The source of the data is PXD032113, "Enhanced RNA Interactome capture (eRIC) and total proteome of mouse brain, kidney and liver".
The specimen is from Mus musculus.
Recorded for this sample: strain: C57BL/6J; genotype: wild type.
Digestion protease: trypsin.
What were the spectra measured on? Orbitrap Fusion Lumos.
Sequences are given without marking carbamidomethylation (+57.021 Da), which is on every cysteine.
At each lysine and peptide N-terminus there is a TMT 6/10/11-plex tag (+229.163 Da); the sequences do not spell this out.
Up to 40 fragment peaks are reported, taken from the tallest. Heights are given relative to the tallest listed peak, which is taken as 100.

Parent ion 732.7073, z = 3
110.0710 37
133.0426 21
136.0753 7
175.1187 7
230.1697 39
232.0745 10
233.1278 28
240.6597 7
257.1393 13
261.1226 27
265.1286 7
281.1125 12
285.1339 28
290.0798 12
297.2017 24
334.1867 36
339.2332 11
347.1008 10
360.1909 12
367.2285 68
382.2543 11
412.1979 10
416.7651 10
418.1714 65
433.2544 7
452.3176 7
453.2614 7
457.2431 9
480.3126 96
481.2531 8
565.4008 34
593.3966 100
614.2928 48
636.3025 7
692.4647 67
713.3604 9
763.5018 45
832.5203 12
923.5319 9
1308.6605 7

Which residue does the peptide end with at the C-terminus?
Aspartate, i.e. D.

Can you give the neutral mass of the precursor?
2195.100 Da, calculated as (m/z − 1.00728) × 3.

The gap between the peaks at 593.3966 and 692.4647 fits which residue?
The two peaks differ by 99.0681; this matches valine (V), residue mass 99.0684.

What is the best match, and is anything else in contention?
HIIVACEGNPYVPVHFD (prob. 99%)

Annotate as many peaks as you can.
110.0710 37 immonium H
133.0426 21 immonium C(cam)
136.0753 7 immonium Y
175.1187 7 n/a
230.1697 39 intact tag
232.0745 10 AC internal
233.1278 28 PY-CO internal
240.6597 7 b2^2
257.1393 13 HF-CO internal
261.1226 27 PY internal
265.1286 7 n/a
281.1125 12 y2
285.1339 28 HF internal
290.0798 12 CE internal
297.2017 24 b3^2
334.1867 36 PVH internal
339.2332 11 a1
347.1008 10 CEG internal
360.1909 12 PYV internal
367.2285 68 b1
382.2543 11 b5^2
412.1979 10 n/a
416.7651 10 n/a
418.1714 65 y3
433.2544 7 VPVH internal
452.3176 7 a2
453.2614 7 b6-H2O^2
457.2431 9 PYVP internal
480.3126 96 b2
481.2531 8 PVHF internal
565.4008 34 a3
593.3966 100 b3
614.2928 48 y5
636.3025 7 n/a
692.4647 67 b4
713.3604 9 y6
763.5018 45 b5
832.5203 12 n/a
923.5319 9 b6
1308.6605 7 n/a

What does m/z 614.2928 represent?
The peak at m/z 614.2928 comes from y5, that is, the last 5 residues (PVHFD), charge 1+.